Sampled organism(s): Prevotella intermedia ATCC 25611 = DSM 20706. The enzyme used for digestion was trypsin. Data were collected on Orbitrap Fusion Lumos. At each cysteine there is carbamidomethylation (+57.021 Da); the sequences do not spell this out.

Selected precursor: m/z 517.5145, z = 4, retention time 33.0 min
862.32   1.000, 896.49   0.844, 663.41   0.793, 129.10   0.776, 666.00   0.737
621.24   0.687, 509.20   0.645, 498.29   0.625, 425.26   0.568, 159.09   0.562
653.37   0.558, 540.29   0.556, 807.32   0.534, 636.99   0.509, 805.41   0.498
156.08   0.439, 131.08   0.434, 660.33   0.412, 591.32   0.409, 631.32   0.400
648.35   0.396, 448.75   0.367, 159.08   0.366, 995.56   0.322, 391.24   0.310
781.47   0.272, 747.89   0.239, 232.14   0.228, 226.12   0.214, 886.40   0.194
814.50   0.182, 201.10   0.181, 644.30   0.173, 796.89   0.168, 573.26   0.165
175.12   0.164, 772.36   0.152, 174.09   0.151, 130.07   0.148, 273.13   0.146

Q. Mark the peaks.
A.
mz,ion
131.08,a2
159.08,b2
159.09,imm W
175.12,y1
391.24,y6²⁺
425.26,y3
448.75,y7²⁺
498.29,y8²⁺
540.29,y4
573.26,b6
591.32,y9²⁺
636.99,y16³⁺
644.30,b7
648.35,y10²⁺
653.37,y5
666.00,y17³⁺
747.89,y12²⁺
772.36,b8
781.47,y6
796.89,y13-NH3²⁺
805.41,y13²⁺
886.40,b9
896.49,y7
995.56,y8

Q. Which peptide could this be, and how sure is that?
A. ASGNKDAQNWVDKIDHLR
Match probability: 0.99

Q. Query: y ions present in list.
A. y1, y3, y4, y5, y6, y7, y8, y9, y10, y12, y13, y16 and y17.